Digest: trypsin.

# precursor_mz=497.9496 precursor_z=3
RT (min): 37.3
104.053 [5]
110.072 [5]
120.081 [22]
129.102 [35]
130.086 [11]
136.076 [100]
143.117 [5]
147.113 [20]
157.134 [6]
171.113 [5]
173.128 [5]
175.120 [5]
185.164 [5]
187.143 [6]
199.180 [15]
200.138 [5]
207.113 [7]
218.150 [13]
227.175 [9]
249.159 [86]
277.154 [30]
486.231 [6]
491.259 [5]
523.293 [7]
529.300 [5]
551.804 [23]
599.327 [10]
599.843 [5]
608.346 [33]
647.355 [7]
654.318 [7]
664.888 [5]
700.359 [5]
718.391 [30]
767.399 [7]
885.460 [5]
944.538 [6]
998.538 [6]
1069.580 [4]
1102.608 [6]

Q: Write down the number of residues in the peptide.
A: Its length is 14 residues.

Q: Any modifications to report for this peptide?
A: Modifications to report: none.

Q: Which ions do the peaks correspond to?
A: y1 = 147.113 | y2 = 218.150 | y9 = 944.538 | y10++ = 523.293 | y11 = 1102.608 | y11++ = 551.804 | y12++ = 608.346 | y13++ = 664.888 | b2 = 277.154 | y1-H2O = 129.102 | y1-NH3 = 130.086 | y2-H2O = 200.138 | a2 = 249.159 | internal LG-CO = 143.117 | internal LG = 171.113 | internal LL-CO = 199.180 | internal LL = 227.175 | immonium M = 104.053 | immonium Y = 136.076

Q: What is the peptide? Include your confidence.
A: YLLGTSMARPAIAK
ID confidence: confident, 99%